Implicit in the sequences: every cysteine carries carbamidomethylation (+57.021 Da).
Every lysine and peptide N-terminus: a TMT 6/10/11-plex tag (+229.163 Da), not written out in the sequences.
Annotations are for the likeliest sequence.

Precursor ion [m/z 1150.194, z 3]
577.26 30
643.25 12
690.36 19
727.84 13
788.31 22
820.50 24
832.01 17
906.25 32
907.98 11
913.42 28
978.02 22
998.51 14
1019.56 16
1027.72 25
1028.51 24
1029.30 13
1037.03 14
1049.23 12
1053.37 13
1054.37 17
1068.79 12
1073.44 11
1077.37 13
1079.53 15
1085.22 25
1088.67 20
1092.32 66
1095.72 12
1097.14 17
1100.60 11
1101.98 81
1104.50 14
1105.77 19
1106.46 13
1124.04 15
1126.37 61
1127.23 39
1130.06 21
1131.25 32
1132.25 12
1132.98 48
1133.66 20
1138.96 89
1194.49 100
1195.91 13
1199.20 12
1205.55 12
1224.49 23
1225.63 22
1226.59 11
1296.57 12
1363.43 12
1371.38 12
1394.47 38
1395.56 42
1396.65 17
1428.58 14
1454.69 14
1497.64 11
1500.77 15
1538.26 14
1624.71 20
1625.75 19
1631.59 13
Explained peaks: 577.26 is y3, 690.36 is y4, 906.25 is y6, 1053.37 is y7, 1224.49 is y9, 1396.65 is y11, 1394.47 is b11, 1624.71 is b13, 998.51 is b16++, 1077.37 is b18++, 643.25 is b5-H3PO4, 1054.37 is b9-H3PO4, 1296.57 is b11-H3PO4, 978.02 is b17-H3PO4++, 1225.63 is y9 M+1, 1395.56 is b11 M+1, 1625.75 is b13 M+1
Plausible peptides:
* GESAS[+79.9663]PANEEITEEQNGTANGFSEINSK, likely, 75%
* GES[+79.9663]ASPANEEITEEQNGTANGFSEINSK, long shot, 15%
The doubt is over which residue is modified.
Taxon: Homo sapiens
Neutral mass: 3447.560 Da

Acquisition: Sample origin: Homo sapiens. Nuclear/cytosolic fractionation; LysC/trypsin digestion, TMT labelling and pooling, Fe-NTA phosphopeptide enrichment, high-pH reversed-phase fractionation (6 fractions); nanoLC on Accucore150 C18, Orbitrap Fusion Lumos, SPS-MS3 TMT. Sample details: strain: HEK293T; material: cells; extract: phosphopeptide enrichment (Fe-NTA); fraction: 3. Proteolytic enzyme: trypsin. Recorded with CID fragmentation (instrument: Orbitrap Fusion Lumos). MS2 resolution: low (0.5 m/z tolerance).